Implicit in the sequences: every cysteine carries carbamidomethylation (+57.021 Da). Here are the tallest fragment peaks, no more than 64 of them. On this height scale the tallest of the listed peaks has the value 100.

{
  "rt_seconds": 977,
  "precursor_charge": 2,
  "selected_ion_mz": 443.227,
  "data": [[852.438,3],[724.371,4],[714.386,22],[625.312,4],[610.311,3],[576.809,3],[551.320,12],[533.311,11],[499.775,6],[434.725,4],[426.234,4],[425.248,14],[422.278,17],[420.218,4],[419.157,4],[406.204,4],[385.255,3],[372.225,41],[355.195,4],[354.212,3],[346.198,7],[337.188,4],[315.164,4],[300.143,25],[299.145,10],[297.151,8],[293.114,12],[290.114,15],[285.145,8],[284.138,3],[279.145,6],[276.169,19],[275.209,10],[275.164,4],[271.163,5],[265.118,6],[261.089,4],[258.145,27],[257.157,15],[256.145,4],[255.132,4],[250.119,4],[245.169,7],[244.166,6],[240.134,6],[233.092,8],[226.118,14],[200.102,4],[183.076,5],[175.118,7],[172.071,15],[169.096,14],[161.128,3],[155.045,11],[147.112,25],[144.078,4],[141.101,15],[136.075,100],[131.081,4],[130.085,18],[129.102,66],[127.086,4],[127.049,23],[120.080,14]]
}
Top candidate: GNYEFKK - 0.95
Elemental formula: C41H60N10O12 | Matched intensity: 44% | Bonds covered: 5 of 6 | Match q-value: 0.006
Fragment annotation: [(120.080, "Imm-F"), (129.102, "y1-18"), (130.085, "y1-17"), (136.075, "Imm-Y"), (144.078, "a2"), (147.112, "y1"), (155.045, "b2-17"), (172.071, "b2"), (275.209, "y2"), (406.204, "y6-17^2+"), (422.278, "y3"), (533.311, "y4-18"), (551.320, "y4"), (714.386, "y5")]

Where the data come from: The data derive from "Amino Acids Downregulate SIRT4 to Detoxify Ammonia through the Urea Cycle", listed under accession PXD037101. The biological source of the sample is Mus musculus. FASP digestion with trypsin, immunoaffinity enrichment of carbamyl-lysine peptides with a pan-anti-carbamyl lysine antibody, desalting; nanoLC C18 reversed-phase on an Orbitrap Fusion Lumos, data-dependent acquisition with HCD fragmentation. The sample: material: liver; extract: carbamyl-lysine peptide immunoenrichment. The protein sample was treated with trypsin for digestion. The fragmentation method was HCD, and the measurements were made on Orbitrap Fusion Lumos.